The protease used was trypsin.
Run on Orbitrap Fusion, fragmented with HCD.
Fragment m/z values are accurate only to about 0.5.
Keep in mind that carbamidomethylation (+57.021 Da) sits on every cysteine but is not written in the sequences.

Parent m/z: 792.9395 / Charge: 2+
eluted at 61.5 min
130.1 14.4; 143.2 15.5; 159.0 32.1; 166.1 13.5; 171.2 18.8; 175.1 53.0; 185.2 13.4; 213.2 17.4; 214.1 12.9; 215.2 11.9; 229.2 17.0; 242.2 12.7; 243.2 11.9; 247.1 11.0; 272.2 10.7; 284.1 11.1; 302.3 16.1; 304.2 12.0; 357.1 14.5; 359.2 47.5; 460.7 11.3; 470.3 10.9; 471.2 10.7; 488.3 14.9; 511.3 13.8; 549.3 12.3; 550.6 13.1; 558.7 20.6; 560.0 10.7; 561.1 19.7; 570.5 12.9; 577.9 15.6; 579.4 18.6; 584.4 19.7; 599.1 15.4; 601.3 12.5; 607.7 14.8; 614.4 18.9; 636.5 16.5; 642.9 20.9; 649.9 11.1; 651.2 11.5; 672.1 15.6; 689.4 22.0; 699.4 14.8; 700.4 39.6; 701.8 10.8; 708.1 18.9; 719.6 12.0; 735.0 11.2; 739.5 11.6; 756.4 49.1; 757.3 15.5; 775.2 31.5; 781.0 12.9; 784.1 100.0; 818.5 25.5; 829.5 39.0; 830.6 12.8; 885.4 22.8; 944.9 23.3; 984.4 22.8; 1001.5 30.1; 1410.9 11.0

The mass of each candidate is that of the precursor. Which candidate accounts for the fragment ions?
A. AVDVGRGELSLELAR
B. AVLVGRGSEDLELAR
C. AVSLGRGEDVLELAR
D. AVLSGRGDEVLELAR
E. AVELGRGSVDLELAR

AVLSGRGDEVLELAR, candidate D.

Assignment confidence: 99%
Peak labels: prec-18^2 (784.1), y1 (175.1), b8 (756.4), y3 (359.2), y6 (700.4), y7 (829.5), y9 (1001.5), b9 (885.4), b10 (984.4), b6 (584.4), y13^2 (708.1), b2 (171.2), y10^2 (579.4), y2-17 (229.2), a2 (143.2), b8 M+1 (757.3), y4 (488.3), y7 M+1 (830.6), y5 (601.3), b11^2 (549.3), b3 (284.1), b14 (1410.9), y4-18 (470.3)